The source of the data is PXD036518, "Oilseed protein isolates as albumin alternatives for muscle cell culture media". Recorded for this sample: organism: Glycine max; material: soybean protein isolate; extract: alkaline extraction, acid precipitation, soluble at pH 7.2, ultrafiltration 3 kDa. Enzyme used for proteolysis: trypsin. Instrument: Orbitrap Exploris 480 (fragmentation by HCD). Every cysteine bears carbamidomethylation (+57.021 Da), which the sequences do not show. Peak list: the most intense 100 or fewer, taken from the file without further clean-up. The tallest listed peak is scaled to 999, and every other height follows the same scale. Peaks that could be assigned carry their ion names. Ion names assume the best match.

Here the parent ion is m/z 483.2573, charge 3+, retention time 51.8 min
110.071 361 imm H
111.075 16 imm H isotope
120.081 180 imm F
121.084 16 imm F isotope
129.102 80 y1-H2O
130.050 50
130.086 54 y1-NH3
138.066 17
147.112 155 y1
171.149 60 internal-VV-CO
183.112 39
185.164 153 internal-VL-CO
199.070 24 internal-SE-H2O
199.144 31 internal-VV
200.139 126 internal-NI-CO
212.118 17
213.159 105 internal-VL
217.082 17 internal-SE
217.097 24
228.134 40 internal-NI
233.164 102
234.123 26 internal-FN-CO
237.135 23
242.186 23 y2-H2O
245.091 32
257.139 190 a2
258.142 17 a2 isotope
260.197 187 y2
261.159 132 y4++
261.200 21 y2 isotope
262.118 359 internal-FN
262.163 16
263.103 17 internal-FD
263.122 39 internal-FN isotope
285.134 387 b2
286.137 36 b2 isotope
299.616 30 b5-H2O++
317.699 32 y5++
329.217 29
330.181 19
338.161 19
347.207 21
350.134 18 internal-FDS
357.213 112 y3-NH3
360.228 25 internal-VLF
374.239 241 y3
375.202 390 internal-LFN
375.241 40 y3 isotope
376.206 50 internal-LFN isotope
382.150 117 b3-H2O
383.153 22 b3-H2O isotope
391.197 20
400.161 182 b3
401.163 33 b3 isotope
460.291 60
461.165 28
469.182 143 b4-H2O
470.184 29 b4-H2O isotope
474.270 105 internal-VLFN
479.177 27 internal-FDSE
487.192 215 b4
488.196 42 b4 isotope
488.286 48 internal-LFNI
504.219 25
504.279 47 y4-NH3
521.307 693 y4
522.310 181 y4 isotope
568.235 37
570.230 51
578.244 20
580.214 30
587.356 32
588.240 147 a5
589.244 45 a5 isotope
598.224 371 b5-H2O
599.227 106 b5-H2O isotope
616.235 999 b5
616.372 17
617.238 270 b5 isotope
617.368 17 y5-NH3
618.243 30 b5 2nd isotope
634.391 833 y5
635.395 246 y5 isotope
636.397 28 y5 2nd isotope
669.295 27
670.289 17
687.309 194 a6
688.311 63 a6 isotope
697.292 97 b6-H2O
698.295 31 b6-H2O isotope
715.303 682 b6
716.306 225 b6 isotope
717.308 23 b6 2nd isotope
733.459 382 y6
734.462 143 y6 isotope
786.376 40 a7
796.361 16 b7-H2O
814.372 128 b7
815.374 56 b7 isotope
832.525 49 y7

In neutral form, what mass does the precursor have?
1446.750 Da, i.e. (m/z − 1.00728) × 3.

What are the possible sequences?
HFDSEVVLFNIK - confident

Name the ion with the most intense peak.
Peak at m/z 616.235, assigned b5: the first 5 residues (HFDSE), charge 1+.

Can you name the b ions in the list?
b2, b3, b4, b5, b6 and b7.

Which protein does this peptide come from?
Cupin type-1 domain-containing protein (GLYMA_02G145700, I1JF86, Glycine max), residues 171 to 182 (shared; other genes: 2).